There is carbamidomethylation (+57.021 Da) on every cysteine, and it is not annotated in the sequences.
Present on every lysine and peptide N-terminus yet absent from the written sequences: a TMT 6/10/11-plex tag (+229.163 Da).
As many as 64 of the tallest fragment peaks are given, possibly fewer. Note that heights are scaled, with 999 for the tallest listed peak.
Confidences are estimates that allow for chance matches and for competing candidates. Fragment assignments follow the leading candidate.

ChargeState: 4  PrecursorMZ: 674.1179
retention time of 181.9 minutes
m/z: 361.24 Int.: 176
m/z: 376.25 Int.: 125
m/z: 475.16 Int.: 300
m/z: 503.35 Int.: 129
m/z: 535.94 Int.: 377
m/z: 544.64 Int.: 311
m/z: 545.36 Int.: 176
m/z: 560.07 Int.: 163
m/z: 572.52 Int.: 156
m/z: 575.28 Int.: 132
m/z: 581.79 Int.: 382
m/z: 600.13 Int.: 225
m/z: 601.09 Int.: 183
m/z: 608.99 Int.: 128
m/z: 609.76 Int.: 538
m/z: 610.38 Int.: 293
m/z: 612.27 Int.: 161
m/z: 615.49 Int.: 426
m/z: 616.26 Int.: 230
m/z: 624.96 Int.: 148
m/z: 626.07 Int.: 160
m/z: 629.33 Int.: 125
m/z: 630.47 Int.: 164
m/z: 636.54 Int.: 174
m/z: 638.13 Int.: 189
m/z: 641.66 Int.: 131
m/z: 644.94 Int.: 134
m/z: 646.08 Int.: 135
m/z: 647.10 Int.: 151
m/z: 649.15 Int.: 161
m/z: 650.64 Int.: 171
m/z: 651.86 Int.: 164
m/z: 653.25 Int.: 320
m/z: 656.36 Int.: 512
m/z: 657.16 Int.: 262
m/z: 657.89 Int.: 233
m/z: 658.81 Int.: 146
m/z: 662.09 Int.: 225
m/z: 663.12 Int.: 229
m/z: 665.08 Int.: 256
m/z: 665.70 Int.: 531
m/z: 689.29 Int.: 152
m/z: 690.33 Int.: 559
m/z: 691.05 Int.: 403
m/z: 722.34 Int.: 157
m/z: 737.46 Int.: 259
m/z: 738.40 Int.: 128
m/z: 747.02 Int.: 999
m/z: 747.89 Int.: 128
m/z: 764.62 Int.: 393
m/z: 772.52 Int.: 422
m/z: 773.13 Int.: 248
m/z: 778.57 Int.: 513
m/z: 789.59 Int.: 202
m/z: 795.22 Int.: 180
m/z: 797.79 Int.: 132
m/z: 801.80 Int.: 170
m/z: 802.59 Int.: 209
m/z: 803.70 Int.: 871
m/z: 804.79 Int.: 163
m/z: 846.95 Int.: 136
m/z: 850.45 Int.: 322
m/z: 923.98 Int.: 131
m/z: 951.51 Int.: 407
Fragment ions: 361.24 -> y3 +SVR, 737.46 -> y6 +NFD, 850.45 -> y7 +L, 951.51 -> y8 +T, 657.89 -> y11++ +LLH, 722.34 -> y12++ +E, 626.07 -> b6++, 690.33 -> b7++ +E, 747.02 -> b8++ +L, 803.70 -> b9++ +L, 581.79 -> b10+++ +H, 615.49 -> b11+++ +T, 653.25 -> b12+++ +L, 778.57 -> b15+++ +NFD, 544.64 -> b5++ or y9++, 738.40 -> y6 iso1
Assignment: KEIEEYELLHTLNFDSVR
Reliability: high, 98%
Formula: C116[13C]8H195N27[15N]2O37
Matched intensity: 37%
Cleavages seen: 8 of 17
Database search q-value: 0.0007
Source protein: Phospholipid-transporting ATPase (Atp11c, D3ZFC5)
Residues: 527-544
Neutral mass: 2692.442 Da
Stretches of unproven order: K1-Y6, N13-D15, S16-R18

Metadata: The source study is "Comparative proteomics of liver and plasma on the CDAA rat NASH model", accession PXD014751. The sample analysed here came from Rattus norvegicus. Protein cleavage by trypsin. Acquisition details: instrument Orbitrap Fusion Lumos, fragmentation CID. Expect fragment mass errors of up to 0.5 m/z.